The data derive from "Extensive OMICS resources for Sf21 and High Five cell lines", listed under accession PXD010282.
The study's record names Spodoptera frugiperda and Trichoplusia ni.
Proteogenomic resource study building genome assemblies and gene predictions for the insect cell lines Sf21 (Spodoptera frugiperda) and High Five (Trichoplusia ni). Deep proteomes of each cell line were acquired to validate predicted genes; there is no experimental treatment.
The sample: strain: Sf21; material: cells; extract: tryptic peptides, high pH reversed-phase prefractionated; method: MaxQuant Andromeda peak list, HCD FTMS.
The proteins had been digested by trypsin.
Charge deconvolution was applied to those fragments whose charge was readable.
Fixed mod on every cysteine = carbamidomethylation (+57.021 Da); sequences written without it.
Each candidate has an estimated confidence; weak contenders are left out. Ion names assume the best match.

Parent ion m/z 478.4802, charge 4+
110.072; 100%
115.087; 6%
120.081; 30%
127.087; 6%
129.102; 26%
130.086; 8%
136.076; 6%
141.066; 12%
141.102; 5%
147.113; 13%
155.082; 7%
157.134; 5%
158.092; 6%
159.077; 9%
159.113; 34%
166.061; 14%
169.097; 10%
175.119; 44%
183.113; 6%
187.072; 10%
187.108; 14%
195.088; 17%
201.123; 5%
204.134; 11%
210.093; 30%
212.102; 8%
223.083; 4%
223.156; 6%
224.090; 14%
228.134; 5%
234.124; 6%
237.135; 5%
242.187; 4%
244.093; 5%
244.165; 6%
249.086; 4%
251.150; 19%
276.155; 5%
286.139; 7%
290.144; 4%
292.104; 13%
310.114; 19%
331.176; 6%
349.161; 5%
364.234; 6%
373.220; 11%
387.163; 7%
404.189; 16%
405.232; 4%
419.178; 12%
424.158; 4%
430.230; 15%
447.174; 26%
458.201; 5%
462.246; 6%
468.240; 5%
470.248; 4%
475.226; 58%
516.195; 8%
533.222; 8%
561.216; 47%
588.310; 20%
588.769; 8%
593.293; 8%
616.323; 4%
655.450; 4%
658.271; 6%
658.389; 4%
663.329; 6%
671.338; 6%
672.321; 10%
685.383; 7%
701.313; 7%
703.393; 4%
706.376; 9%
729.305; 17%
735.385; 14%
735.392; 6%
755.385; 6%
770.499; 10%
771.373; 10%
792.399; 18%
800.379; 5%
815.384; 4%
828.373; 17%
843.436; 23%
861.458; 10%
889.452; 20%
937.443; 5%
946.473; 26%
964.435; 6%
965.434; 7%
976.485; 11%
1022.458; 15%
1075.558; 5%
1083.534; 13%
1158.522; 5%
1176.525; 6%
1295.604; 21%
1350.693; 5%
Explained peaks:
110.072 → imm H
120.081 → imm F
127.087 → internal GP-CO
141.102 → internal PA-CO
155.082 → internal GP
158.092 → y1-NH3
169.097 → internal PA
175.119 → y1
195.088 → b2
212.102 → internal NP
224.090 → b4^2+
237.135 → internal VH
290.144 → y2
292.104 → b3-H2O
310.114 → b3
349.161 → internal HNP
387.163 → y3-NH3
404.189 → y3
419.178 → a4
424.158 → internal GDHN
447.174 → b4
458.201 → y4-NH3
462.246 → internal PAVHG
475.226 → y4
533.222 → a5
561.216 → b5
588.310 → y5
588.769 → b12^2+
658.271 → b6
701.313 → a7
729.305 → b7
735.385 → y6
792.399 → y7
800.379 → a8
828.373 → b8
889.452 → y8
937.443 → a9
946.473 → y9
965.434 → b9
1022.458 → b10
1083.534 → y10
1158.522 → b12-H2O
1176.525 → b12
1350.693 → y13
Likeliest peptide: HGDHNPAVHGPGFLANDR
Estimated probability: 99%
Alternative assignments: nothing close
Elemental formula: C82H119N29O25
Cleavages seen: 16 of 17
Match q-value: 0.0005
Observed mass: 1909.892 Da
Residues the ladder does not order: H1-G2